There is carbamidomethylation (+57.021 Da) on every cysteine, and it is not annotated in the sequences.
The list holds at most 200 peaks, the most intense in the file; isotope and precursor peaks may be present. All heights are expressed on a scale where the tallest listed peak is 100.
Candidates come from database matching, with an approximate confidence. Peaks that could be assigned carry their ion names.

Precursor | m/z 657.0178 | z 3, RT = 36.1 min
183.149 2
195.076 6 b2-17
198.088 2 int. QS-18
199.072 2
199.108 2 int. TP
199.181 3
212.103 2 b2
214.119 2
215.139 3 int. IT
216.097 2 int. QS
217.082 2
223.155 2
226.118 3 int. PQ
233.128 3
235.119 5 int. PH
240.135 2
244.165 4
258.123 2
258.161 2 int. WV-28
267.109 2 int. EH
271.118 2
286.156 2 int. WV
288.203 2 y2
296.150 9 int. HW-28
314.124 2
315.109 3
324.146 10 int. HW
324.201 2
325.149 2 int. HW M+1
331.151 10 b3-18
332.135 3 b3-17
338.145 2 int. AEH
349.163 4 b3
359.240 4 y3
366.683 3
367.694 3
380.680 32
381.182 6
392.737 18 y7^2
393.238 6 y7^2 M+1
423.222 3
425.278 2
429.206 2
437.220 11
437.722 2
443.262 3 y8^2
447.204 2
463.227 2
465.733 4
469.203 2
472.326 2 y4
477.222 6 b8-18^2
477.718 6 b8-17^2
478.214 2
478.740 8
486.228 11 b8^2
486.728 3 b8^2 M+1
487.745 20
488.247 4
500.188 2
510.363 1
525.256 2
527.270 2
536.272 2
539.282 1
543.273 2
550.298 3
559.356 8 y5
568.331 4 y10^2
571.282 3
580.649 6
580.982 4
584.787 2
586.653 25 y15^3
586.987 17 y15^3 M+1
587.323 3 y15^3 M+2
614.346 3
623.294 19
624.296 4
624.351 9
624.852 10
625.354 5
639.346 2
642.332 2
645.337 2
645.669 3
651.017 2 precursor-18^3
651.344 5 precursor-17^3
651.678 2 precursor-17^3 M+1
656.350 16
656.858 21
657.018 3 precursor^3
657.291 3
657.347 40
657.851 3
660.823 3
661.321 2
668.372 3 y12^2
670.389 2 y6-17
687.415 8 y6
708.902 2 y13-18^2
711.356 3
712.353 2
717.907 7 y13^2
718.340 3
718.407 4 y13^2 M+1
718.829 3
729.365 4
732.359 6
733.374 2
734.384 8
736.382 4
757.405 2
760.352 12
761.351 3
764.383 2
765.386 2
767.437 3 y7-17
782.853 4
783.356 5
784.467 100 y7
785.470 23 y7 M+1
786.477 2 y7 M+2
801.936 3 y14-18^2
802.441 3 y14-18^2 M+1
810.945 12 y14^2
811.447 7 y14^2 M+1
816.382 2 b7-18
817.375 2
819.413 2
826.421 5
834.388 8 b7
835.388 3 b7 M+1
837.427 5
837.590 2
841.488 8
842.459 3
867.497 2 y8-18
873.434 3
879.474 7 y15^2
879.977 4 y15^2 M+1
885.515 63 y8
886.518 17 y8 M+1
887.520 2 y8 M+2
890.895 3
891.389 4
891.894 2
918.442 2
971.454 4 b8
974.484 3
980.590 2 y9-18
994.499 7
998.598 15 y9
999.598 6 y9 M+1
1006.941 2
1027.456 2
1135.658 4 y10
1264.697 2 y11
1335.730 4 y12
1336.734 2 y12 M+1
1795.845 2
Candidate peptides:
  NPHWVAEHITPQSLAIR (99%)
Modified residues: none
Elemental formula: C89H137N27O24
Precursor mass error: -0.7 ppm
Cleavages seen: 14 of 16
Protein match: Endonuclease (CTHT_0069470, G0SHB9)
Position in protein: 121-137
Residues whose order the peaks leave open: N1-P2, I16-R17

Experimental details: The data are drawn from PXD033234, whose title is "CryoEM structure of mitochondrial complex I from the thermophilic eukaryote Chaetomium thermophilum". This one is from Thermochaetoides thermophila. Sample conditions: material: purified mitochondrial complex I. The digestion used trypsin. Setup: Orbitrap Fusion Lumos, HCD.